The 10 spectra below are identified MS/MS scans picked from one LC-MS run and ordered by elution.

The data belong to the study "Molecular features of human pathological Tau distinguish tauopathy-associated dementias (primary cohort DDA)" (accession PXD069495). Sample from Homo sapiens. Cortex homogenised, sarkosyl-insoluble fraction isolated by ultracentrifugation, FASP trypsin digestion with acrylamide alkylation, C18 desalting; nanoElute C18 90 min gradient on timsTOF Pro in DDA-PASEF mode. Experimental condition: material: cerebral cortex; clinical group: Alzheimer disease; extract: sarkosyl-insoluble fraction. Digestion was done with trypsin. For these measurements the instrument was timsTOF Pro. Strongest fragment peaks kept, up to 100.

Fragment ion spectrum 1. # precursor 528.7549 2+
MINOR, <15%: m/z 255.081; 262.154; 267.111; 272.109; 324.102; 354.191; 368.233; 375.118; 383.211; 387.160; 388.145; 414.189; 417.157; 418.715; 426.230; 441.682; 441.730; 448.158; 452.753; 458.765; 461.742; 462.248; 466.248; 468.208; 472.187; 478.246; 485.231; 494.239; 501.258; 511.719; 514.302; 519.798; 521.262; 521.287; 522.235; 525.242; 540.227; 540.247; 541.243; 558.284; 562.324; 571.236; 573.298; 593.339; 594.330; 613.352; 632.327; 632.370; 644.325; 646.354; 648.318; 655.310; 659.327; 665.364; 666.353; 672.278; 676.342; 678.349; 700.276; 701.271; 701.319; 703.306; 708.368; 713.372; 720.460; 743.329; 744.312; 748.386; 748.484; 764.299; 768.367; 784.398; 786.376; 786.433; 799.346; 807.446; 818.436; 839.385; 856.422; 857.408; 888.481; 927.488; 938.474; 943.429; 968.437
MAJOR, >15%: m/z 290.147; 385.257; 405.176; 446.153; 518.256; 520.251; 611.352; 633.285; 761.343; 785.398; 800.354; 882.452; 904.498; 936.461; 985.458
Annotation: 385.257 y3, 514.302 y4, 611.352 y5, 785.398 y6, 882.452 y7, 441.730 y7^2+, 272.109 b2, 446.153 b3, 368.233 y3-NH3, 593.339 y5-H2O, 594.330 y5-NH3, 768.367 y6-NH3
Sequence: C(pam)PC(pam)PEPLR
Confidence: 99%
Next best: none
Elemental formula: C44H73N13O13S2
Calculated mass: 1055.4892 Da
Mass error: +5.7 ppm
Backbone bonds with an ion: 5 of 7
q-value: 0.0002
Measured neutral mass: 1055.495 Da

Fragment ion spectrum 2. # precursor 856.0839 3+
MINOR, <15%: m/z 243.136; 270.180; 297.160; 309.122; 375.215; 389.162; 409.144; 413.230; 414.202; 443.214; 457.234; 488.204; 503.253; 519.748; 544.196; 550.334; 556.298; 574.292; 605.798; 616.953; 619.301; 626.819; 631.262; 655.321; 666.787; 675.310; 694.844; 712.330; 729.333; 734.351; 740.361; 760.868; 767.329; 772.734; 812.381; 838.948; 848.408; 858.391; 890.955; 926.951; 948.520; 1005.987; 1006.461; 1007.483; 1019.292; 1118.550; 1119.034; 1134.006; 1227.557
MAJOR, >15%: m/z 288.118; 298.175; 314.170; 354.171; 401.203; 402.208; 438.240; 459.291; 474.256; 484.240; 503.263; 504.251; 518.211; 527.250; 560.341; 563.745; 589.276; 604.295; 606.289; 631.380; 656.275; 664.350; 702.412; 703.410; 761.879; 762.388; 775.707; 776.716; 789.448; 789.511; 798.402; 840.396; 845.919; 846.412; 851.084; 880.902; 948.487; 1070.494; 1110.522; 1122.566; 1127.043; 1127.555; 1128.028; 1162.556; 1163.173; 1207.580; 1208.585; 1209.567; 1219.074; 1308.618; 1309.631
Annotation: 459.291 y4, 560.341 y5, 631.380 y6, 702.412 y7, 789.448 y8, 474.256 y10^2+, 890.955 y18^2+, 1005.987 y20^2+, 1070.494 y21^2+, 1127.043 y22^2+, 1162.556 y23^2+, 243.136 b2, 314.170 b3, 556.298 b5, 606.289 b11-H2O^2+, 880.902 b17-NH3^2+, 443.214 int EAIE
Sequence: LEAIEDDSVKETDSSSASAATPSKK
Confidence: 90%
Next best: none
Elemental formula: C105H176N28O46
Calculated mass: 2565.2294 Da
Mass error: +0.2 ppm
Backbone bonds with an ion: 11 of 24
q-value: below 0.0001
Measured neutral mass: 2565.230 Da
Another precursor seems to contribute: ADTLTPEEC(pam)QQFKK [z=2] - 288.118 b3, 401.203 b4, 550.334 y4, 1110.522 y8, 1207.580 y9, 1308.618 y10

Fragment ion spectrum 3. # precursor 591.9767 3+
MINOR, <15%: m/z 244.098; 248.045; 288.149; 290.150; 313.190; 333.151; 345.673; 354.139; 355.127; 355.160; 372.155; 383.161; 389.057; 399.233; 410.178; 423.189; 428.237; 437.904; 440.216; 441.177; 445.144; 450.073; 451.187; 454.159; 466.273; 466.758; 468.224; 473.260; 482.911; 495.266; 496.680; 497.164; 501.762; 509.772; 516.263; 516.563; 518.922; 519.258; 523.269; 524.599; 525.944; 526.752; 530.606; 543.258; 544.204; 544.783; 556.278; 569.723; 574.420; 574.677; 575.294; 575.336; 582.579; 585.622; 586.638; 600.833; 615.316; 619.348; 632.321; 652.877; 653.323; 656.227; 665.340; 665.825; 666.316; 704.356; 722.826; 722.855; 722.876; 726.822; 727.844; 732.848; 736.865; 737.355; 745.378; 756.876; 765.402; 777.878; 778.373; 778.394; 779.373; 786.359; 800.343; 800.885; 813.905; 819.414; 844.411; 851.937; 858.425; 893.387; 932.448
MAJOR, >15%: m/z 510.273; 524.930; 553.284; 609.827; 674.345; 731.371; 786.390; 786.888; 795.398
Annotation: 290.150 y2, 575.294 y4, 288.149 y4^2+, 509.772 y8^2+, 553.284 y9^2+, 609.827 y10^2+, 674.345 y11^2+, 731.371 y12^2+, 795.398 y13^2+, 530.606 y13^3+, 851.937 y14^2+, 313.190 b3, 556.278 b5, 428.237 y3-H2O, 665.340 y11-H2O^2+, 665.825 y11-NH3^2+, 722.855 y12-NH3^2+, 786.390 y13-H2O^2+, 786.888 y13-NH3^2+, 354.139 int QNE-H2O, 372.155 int QNE
Sequence: AIQNEISSLKDERDR
Confidence: 99%
Next best: none
Elemental formula: C72H124N24O28
Calculated mass: 1772.9017 Da
Mass error: +3.7 ppm
Backbone bonds with an ion: 9 of 14
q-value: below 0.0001
Measured neutral mass: 1772.908 Da

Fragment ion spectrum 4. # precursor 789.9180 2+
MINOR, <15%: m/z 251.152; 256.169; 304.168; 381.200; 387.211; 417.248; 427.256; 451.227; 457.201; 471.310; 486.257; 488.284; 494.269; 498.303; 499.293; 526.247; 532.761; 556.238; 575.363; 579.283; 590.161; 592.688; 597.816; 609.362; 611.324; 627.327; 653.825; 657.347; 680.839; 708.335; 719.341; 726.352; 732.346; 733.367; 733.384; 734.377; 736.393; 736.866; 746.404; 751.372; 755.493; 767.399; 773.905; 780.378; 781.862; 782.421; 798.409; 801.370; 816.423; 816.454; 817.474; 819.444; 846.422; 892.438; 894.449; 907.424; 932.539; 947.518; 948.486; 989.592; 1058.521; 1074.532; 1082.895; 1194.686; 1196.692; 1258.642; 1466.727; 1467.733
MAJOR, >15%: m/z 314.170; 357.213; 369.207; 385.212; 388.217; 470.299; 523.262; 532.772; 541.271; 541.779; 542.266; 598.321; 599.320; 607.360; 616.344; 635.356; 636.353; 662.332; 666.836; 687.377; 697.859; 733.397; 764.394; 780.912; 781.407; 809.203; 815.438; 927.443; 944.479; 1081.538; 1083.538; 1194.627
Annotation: 417.248 y3, 488.284 y4, 616.344 y5, 687.377 y6, 815.438 y7, 944.479 y8, 1081.538 y9, 541.271 y9^2+, 1194.627 y10, 597.816 y10^2+, 662.332 y11^2+, 697.859 y12^2+, 733.367 y13^2+, 256.169 b3, 385.212 b4, 635.356 b6, 764.394 b7, 892.438 b8, 598.321 y5-H2O, 599.320 y5-NH3, 798.409 y7-NH3, 927.443 y8-NH3, 532.761 y9-NH3^2+, 653.825 y11-NH3^2+, 1074.532 b10-NH3, 1258.642 b12-NH3, 357.213 a4, 607.360 a6, 780.912 precursor-H2O^2+, 781.407 precursor-NH3^2+, 251.152 int LH, 314.170 int AEL, 451.227 int AELH
Sequence: LAAELHEQAQALER
Confidence: 99%
Next best: none
Elemental formula: C67H111N21O23
Calculated mass: 1577.8162 Da
Mass error: +3.3 ppm
Backbone bonds with an ion: 11 of 13
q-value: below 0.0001
Measured neutral mass: 1577.821 Da

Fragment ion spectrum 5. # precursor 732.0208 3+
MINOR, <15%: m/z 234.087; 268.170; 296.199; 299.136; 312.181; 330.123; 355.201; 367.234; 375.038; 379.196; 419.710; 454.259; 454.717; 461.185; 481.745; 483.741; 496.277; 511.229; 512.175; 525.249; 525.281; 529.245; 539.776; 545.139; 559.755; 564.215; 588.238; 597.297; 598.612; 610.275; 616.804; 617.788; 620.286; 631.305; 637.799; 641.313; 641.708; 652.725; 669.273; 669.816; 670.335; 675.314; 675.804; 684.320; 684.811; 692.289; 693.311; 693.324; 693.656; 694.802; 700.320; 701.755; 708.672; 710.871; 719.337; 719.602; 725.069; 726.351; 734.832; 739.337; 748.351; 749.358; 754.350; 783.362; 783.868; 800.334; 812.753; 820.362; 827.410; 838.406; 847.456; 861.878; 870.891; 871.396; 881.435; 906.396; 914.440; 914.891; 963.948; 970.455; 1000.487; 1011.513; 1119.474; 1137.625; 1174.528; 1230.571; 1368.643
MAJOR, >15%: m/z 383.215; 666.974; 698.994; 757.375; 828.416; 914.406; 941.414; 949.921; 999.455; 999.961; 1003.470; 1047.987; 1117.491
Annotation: 312.181 y2, 383.215 y3, 757.375 y6, 379.196 y6^2+, 828.416 y7, 1117.491 y9, 1230.571 y10, 684.320 y11^2+, 748.351 y12^2+, 783.868 y13^2+, 870.891 y14^2+, 914.406 y15^2+, 949.921 y16^2+, 999.455 y17^2+, 1047.987 y18^2+, 698.994 y18^3+, 296.199 b3, 367.234 b4, 827.410 b8, 719.337 b13^2+, 675.804 y11-NH3^2+, 739.337 y12-H2O^2+, 861.878 y14-H2O^2+, 941.414 y16-NH3^2+, 355.201 int PVAS, 461.185 int SC(pam)AQ, 529.245 int PVASC(pam), 871.396 y14^2+ M+1, 999.961 y17^2+ M+1
Sequence: VPVASC(pam)AQHLDC(pam)ASC(pam)LAHR
Confidence: 99%
Next best: none
Elemental formula: C90H148N30O28S3
Calculated mass: 2193.0241 Da
Mass error: +7.5 ppm
Backbone bonds with an ion: 14 of 18
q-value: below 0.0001
Measured neutral mass: 2193.041 Da

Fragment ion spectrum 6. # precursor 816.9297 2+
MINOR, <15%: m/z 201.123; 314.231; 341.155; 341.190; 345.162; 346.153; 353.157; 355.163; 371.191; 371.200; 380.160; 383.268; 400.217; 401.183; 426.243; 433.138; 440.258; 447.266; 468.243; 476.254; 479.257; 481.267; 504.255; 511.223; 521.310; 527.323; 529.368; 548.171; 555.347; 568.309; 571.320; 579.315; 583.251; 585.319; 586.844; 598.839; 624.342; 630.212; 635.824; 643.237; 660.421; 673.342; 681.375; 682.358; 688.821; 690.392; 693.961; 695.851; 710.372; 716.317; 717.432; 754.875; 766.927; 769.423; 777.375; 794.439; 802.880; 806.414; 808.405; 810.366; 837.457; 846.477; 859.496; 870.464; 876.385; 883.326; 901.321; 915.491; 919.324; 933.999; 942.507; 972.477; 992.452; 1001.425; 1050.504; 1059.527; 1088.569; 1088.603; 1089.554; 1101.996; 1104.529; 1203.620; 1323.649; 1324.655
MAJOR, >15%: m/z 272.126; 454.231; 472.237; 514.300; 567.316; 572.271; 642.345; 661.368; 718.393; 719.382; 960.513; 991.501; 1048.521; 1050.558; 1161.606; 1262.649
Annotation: 514.300 y5, 661.368 y6, 718.393 y7, 991.501 y9, 1048.521 y10, 1161.606 y11, 1262.649 y12, 681.375 y13^2+, 272.126 b3, 371.191 b4, 472.237 b5, 585.319 b6, 642.345 b7, 972.477 b10, 400.217 y4-NH3, 454.231 b5-H2O, 567.316 b6-H2O, 624.342 b7-H2O, 808.405 precursor-NH3^2+, 201.123 int VT
Sequence: DGVVTIGC(pam)VGFPNVGK
Confidence: 99%
Next best: none
Elemental formula: C72H117N19O22S
Calculated mass: 1631.8341 Da
Mass error: +6.6 ppm
Backbone bonds with an ion: 8 of 15
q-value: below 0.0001
Measured neutral mass: 1631.845 Da

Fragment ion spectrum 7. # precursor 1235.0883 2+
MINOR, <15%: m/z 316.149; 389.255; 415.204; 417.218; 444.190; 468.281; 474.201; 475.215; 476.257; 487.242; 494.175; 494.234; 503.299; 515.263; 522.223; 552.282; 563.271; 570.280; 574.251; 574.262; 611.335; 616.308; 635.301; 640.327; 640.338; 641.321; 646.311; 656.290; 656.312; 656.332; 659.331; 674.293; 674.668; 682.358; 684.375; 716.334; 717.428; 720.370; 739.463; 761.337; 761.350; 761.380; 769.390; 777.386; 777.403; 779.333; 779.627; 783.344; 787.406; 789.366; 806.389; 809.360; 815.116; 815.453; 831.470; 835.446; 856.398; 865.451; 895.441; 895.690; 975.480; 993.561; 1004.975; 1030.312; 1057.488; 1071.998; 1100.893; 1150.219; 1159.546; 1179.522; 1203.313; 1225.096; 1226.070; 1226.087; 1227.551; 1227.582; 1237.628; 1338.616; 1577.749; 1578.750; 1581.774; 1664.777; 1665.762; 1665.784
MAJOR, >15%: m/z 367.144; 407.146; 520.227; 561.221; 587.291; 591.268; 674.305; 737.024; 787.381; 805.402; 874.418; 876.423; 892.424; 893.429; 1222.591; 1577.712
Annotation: 389.255 y3, 503.299 y4, 717.428 y6, 831.470 y7, 1577.749 y14, 789.366 y14^2+, 1664.777 y15, 975.480 y18^2+, 407.146 b3, 520.227 b4, 591.268 b5, 805.402 b7, 892.424 b8, 674.305 b6-H2O, 787.381 b7-H2O, 874.418 b8-H2O, 1159.546 b11-H2O, 563.271 a5, 777.403 a7, 1226.087 precursor-H2O^2+, 417.218 int MIAT, 1665.784 y15 M+1
Sequence: TC(pam)MIATISPGMASC(pam)ENTLNTLR
Confidence: 90%
Next best: none
Elemental formula: C100H173N29O35S4
Calculated mass: 2468.1532 Da
Mass error: +3.6 ppm
Backbone bonds with an ion: 9 of 21
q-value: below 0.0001
Measured neutral mass: 2468.162 Da

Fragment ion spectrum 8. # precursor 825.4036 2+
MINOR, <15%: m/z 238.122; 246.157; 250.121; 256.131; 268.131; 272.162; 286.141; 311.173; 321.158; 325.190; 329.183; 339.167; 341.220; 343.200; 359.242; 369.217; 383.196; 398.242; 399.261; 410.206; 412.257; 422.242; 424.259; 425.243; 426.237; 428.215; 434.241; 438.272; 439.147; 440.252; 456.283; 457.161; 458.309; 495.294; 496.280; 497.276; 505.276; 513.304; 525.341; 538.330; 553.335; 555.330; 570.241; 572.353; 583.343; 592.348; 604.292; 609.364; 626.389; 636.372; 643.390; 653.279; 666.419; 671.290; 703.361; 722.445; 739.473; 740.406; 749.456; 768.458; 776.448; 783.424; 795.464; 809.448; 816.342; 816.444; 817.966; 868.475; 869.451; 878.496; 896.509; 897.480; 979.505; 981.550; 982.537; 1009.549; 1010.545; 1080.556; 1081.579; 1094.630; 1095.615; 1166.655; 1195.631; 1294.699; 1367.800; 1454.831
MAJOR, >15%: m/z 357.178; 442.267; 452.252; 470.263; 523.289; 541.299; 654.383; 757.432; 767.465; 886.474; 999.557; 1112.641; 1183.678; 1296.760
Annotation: 321.158 y2, 604.292 y4, 703.361 y5, 816.444 y6, 979.505 y7, 1080.556 y8, 457.161 b4, 570.241 b5, 671.290 b6, 439.147 b4-H2O, 653.279 b6-H2O, 816.342 b7-H2O
Sequence: (pyro)-QESEITYLVPWC(pam)K
Confidence: 90%
Next best: none
Elemental formula: C76H112N16O23S
Calculated mass: 1648.7807 Da
Mass error: +7.2 ppm
Backbone bonds with an ion: 7 of 12
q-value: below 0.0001
Measured neutral mass: 1648.793 Da

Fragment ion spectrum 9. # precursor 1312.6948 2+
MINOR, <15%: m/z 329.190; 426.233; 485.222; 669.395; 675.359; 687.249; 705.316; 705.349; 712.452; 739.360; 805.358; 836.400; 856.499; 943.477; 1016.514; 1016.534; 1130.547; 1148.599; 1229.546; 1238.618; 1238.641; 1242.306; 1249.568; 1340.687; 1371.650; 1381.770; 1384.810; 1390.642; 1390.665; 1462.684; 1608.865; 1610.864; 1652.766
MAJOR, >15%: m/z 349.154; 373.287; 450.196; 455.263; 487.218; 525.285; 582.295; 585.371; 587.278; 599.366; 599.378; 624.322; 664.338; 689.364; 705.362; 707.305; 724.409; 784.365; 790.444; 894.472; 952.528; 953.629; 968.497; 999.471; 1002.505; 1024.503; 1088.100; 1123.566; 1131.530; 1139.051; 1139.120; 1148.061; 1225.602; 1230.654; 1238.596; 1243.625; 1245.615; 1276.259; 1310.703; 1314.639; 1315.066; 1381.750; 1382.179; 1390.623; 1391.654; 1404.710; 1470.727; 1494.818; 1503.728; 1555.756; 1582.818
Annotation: 373.287 y3, 599.378 y5, 712.452 y6, 1381.750 y12, 1494.818 y13, 1608.865 y15, 1088.100 y20^2+, 349.154 b3, 450.196 b4, 1016.514 b9, 1130.547 b11, 1243.625 b12, 1340.687 b13, 999.471 b9-NH3, 1225.602 b12-H2O
Sequence: NAYTPQEIVGGIPDSEQLLPELLK
Confidence: 90%
Next best: none
Elemental formula: C118H190N28O39
Calculated mass: 2623.3745 Da
Mass error: +0.2 ppm
Backbone bonds with an ion: 9 of 23
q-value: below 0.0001
Measured neutral mass: 2623.375 Da

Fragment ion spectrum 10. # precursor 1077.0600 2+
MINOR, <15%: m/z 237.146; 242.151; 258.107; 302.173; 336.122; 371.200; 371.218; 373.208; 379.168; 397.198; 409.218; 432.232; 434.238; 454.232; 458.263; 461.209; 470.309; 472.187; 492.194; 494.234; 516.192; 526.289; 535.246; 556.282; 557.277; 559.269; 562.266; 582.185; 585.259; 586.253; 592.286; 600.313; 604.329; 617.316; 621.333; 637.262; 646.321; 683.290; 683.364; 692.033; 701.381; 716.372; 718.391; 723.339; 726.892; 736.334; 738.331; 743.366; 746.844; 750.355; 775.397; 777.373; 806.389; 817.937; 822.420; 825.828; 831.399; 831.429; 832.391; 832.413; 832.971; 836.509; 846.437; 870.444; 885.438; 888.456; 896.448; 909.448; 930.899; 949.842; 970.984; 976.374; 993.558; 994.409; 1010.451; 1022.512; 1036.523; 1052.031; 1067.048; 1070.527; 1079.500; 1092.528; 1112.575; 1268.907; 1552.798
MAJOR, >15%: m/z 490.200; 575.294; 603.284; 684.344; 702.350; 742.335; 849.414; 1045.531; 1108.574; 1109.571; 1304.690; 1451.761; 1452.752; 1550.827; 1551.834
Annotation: 1108.574 y9, 604.329 y10^2+, 1304.690 y11, 1451.761 y12, 1550.827 y13, 490.200 b4, 603.284 b5, 702.350 b6, 849.414 b7, 1045.531 b9, 472.187 b4-H2O, 585.259 b5-H2O, 586.253 b5-NH3, 684.344 b6-H2O, 831.399 b7-H2O, 832.391 b7-NH3, 242.151 int QI, 258.107 int EQ, 1109.571 y9 M+1, 1452.752 y12 M+1, 1551.834 y13 M+1
Sequence: TMEQIVFPVPSIC(pam)EFLTK
Confidence: 90%
Next best: none
Elemental formula: C99H157N21O28S2
Calculated mass: 2152.0948 Da
Mass error: +4.9 ppm
Backbone bonds with an ion: 6 of 17
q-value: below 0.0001
Measured neutral mass: 2152.105 Da